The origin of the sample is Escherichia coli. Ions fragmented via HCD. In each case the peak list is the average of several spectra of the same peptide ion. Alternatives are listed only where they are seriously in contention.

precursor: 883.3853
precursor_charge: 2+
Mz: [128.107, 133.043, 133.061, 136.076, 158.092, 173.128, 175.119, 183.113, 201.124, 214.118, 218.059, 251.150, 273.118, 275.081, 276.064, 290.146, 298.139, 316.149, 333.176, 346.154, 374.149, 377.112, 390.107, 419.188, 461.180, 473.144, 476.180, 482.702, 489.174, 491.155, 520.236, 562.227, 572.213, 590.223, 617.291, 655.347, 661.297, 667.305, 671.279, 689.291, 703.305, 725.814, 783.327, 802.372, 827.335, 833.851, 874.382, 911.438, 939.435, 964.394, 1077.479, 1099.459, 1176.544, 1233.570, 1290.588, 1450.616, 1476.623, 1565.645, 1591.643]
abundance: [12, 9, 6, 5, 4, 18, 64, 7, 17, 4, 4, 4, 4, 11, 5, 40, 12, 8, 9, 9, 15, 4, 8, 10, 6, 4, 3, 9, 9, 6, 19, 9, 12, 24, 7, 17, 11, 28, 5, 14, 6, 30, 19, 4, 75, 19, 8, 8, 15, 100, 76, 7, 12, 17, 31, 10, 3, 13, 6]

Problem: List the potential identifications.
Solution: VTDC(+57.02)GGVLHC(+57.02)FTEDR
ID confidence: 0.99

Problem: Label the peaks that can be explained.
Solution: C(cam) immonium 133.043, y_1-NH3 158.092, a_2 173.128, y_1 175.119, b_2-H2O 183.113, b_2 201.124, GGV internal 214.118, C(+57.02)G internal 218.059, LH internal 251.150, y_2-NH3 273.118, C(+57.02)GG internal 275.081, DC(+57.02) internal 276.064, y_2 290.146, b_3-H2O 298.139, b_3 316.149, C(+57.02)GGV internal 374.149, TDC(+57.02) internal 377.112, DC(+57.02)GG internal 390.107, y_3 419.188, b_4 476.180, y_7++ 482.702, y_4 520.236, a_6 562.227, b_6-H2O 572.213, b_6 590.223, y_10++ 617.291, a_7 661.297, y_5 667.305, b_7-H2O 671.279, b_7 689.291, y_12++ 725.814, y_13++ 783.327, b_8 802.372, y_6 827.335, y_14++ 833.851, precursor-H2O++ 874.382, a_9 911.438, b_9 939.435, y_7 964.394, y_8 1077.479, b_10 1099.459, y_9 1176.544, y_10 1233.570, y_11 1290.588, y_12 1450.616, b_13 1476.623, y_13 1565.645, b_14 1591.643